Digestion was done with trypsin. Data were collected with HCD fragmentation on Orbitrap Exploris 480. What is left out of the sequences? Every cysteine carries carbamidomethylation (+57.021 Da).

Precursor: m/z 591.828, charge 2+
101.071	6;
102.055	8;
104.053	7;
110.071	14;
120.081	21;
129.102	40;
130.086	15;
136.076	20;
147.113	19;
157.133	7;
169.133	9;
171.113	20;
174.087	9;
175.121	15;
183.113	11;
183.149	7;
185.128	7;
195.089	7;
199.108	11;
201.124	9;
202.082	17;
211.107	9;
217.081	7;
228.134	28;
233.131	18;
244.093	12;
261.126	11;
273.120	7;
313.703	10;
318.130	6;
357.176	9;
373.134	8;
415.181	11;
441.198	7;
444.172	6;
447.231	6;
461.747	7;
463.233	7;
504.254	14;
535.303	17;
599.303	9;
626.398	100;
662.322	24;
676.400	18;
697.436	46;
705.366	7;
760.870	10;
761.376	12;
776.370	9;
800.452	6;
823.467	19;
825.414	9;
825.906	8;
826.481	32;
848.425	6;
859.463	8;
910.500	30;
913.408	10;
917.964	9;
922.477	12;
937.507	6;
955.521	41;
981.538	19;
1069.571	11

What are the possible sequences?
LNEEAPGILAR (0.99)

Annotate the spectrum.
E immonium: 102.055
y1: 175.121
b2-NH3: 211.107
b2: 228.134
y6^2: 313.703
b3: 357.176
int NEE: 373.134
int NEEA: 444.172
y6: 626.398
y7: 697.436
y8: 826.481
b9: 937.507
y9: 955.521
y10: 1069.571
Likely co-fragmented peptide: NSASFSSTLIR (2+, m/z 591.81): b2 202.082, b3 273.120, y6 676.400, y7 823.467, y8 910.500, y9 981.538